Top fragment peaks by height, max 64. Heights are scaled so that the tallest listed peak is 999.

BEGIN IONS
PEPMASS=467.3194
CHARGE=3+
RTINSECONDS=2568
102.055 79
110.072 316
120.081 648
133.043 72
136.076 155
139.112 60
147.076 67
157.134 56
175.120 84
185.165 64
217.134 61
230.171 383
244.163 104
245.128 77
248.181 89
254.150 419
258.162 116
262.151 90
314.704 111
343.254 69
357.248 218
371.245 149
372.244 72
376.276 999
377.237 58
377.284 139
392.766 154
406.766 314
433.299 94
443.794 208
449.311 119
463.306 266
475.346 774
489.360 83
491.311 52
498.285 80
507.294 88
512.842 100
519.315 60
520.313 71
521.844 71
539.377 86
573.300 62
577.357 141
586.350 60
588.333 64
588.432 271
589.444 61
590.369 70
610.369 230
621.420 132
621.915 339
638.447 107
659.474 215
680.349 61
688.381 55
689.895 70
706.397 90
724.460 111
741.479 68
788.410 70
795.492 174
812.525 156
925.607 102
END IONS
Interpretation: (tmt)-RELLALVK(tmt), 99%
Modifications: a TMT 6/10/11-plex tag on the N-terminus and a TMT 6/10/11-plex tag on K8
Chemical formula: C59[13C]8H120N14[15N]2O15
Calculated monoisotopic mass: 1398.9328 Da
Error: +2.5 ppm
Explained intensity: 44%
Protein: CDK5 regulatory subunit-associated protein 3 (Cdk5rap3, Q9JLH7)
Residues: 177-184
Taxon: Rattus norvegicus
Precursor neutral mass: 1398.936 Da
Residues the ladder does not order: R1-E2
Annotated peaks: y(1) 376.276, y(2) 475.346, y(3) 588.432, y(4) 659.474, b(2)++ 258.162, b(3)++ 314.704, b(4) 741.479, b(4)++ 371.245, b(5) 812.525, b(5)++ 406.766, b(6) 925.607, b(6)++ 463.306, b(7)++ 512.842, b(2)-NH3 498.285, b(4)-NH3 724.460, b(5)-NH3 795.492, immonium E 102.055, cleaved tag 230.171

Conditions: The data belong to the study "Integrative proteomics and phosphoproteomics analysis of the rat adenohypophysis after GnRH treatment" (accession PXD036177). Species of origin: Rattus norvegicus. Sample conditions: material: adenohypophysis; multiplexed conditions: negative control and GnRH (gonadorelin) treated. Digestion: trypsin. Spectra were acquired by HCD fragmentation; the instrument was Q Exactive HF.